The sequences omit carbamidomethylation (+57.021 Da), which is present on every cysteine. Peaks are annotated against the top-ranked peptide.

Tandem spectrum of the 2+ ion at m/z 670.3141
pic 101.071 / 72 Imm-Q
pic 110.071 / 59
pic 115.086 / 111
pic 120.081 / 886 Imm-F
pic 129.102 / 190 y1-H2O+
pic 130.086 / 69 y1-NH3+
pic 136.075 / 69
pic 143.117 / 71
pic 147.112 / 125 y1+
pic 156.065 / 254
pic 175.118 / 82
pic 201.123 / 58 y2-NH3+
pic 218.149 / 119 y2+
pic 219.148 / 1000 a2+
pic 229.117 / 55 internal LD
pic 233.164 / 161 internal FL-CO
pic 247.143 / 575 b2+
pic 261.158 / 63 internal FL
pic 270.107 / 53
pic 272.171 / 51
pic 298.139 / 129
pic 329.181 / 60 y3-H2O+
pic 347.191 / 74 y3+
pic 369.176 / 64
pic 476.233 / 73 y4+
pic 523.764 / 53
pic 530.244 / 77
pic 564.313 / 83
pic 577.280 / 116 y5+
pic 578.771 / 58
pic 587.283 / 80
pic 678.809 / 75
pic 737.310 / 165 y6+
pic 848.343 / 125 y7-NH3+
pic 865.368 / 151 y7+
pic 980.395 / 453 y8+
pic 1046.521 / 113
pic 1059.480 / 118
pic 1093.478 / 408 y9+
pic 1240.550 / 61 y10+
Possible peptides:
1. VFLDQCTEEAK (99%)
Mods: only the fixed ones; Chemical formula: C57H90N14O21S; Calculated monoisotopic mass: 1338.6126 Da; Matched intensity: 76%; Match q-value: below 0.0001; From protein: Obg-like ATPase homolog (PHATRDRAFT_23371, B7GBB5); Organism: Phaeodactylum tricornutum; Order taken from the database: none

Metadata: The sample analysed here came from Phaeodactylum tricornutum. Conditions of this sample: material: cells. The proteins were cleaved with trypsin. Mass spectrometer used: Q Exactive Plus.